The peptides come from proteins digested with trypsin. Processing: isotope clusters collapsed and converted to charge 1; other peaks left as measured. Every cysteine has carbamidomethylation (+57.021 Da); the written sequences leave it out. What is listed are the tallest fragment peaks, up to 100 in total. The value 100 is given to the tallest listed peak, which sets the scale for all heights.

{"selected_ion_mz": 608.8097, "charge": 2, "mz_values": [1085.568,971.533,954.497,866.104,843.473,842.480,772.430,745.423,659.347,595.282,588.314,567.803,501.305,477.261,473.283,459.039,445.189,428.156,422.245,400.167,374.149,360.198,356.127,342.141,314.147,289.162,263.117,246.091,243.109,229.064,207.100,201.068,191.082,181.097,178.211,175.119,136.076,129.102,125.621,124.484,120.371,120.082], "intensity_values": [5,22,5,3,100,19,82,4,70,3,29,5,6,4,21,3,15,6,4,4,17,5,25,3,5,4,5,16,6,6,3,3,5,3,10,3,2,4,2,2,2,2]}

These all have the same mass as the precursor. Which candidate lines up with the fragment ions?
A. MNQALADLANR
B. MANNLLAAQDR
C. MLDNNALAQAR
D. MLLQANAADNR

Option A, MNQALADLANR. How many b and y ions match? 14 for A, 2 for B, 2 for C and 3 for D.

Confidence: near certain
Fragment assignments: 175.119 (y1) | 229.064 (b2-NH3) | 243.109 (internal-NQ) | 246.091 (b2) | 289.162 (y2) | 314.147 (internal-NQA) | 360.198 (y3) | 374.149 (b3) | 422.245 (y8++) | 428.156 (b4-NH3) | 445.189 (b4) | 473.283 (y4) | 477.261 (y9-H2O++) | 588.314 (y5) | 659.347 (y6) | 772.430 (y7) | 843.473 (y8) | 954.497 (y9-NH3) | 971.533 (y9) | 1085.568 (y10)